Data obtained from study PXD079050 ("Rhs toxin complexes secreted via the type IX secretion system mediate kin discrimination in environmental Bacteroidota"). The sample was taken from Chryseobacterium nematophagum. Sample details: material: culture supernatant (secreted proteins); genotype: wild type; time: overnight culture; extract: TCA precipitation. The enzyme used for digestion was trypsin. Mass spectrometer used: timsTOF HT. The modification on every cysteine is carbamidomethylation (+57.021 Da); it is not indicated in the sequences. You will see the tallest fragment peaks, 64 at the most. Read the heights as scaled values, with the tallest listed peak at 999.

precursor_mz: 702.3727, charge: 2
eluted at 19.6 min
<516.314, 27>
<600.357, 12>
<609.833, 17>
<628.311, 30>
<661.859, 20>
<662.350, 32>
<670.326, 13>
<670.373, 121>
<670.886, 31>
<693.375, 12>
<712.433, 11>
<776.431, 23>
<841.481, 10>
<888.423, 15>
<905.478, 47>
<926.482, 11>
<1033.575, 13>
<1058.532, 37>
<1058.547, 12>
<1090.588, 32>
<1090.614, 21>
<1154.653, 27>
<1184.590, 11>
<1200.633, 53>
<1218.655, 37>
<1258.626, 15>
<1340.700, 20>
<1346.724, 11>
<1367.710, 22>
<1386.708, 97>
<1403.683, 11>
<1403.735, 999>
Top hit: GQQGKEIM[Oxidation]GLQAK (99%)
PTMs: oxidation on M8
Formula: C58H102N18O20S
Calculated mass: 1402.7238 Da
Bonds covered: 8 of 12
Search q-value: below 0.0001
Neutral mass: 1402.731 Da
Peak annotations: y5 at 516.314 | y11^2 at 609.833 | b6 at 628.311 | p-CH4SO^2 at 670.373 | p-H2O^2 at 693.375 | y7-CH4SO at 712.433 | y7 at 776.431 | y8-CH4SO at 841.481 | b8 at 888.423 | y8 at 905.478 | y9 at 1033.575 | b10 at 1058.532 | y10 at 1090.588 | y11-CH4SO at 1154.653 | y11-H2O at 1200.633 | y11 at 1218.655 | y12 at 1346.724 | p at 1403.735